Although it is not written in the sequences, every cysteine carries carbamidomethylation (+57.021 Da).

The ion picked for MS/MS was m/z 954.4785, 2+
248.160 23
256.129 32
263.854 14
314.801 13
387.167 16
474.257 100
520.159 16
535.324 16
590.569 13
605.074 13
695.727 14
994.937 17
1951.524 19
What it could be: {"GPTMMSFIDELVLPETK": "90%"}
Elemental formula: C85H138N18O27S2
Calculated monoisotopic mass: 1906.9420 Da
Error: +0.2 ppm
Matched intensity: 56%
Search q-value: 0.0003
Organism: Trypanosoma brucei
Measured neutral mass: 1906.942 Da
Order not shown by the fragments: G1-T3, M5-L13, P14-E15, T16-K17
Explained peaks:
  474.257 y4
  256.129 b3
  248.160 y2
  387.167 b4

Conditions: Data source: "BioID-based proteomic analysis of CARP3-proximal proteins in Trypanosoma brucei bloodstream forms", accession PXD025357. The sample was obtained from Trypanosoma brucei. Experimental condition: material: cells; time: bloodstream form. Digestion protease: trypsin. For these measurements the instrument was Q Exactive. Note that fragments of known charge are reported as if singly charged.